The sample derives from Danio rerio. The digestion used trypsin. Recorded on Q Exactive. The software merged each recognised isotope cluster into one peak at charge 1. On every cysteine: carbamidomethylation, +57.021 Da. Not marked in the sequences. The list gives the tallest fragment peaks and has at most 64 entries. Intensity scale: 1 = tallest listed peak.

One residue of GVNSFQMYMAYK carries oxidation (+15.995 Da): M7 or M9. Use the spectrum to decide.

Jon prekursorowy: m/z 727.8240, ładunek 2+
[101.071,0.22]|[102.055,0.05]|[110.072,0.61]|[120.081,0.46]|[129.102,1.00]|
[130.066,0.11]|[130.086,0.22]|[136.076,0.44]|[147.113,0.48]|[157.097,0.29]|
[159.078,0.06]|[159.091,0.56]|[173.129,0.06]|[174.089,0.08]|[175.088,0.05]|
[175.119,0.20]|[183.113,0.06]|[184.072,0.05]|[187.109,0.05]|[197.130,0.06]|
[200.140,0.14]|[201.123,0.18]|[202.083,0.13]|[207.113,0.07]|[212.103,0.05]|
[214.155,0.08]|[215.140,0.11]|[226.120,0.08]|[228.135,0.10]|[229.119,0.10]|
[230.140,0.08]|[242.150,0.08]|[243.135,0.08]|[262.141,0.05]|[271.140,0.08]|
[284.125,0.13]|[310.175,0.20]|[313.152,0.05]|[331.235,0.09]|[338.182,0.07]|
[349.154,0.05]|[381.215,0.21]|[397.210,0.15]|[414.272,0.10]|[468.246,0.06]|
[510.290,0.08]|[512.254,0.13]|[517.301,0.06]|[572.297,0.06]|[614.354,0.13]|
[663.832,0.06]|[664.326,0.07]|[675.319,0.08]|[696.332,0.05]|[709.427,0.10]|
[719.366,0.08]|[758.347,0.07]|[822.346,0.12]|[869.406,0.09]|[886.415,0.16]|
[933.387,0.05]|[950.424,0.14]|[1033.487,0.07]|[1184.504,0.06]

Putting the modification on M7 matches y4 at 512.254 and y5 at 675.319; putting it on M9 does not. The position is M7, as in GVNSFQM(ox)YMAYK.

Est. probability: 0.99
Ions assigned:
* 129.102 = a2
* 147.113 = y1
* 120.081 = imm(F)
* 136.076 = imm(Y)
* 157.097 = b2
* 130.086 = y1-NH3
* 101.071 = imm(Q)
* 381.215 = y3
* 310.175 = y2
* 886.415 = y7-CH4SO
* 950.424 = y7
* 512.254 = y4
* 202.083 = int(NS)
* 822.346 = y6
* 271.140 = b3
* 174.089 = int(NS-CO)
* 675.319 = y5
* 1033.487 = y8-CH4SO
* 1184.504 = y9
* 184.072 = int(NS-H2O)
* 933.387 = y7-NH3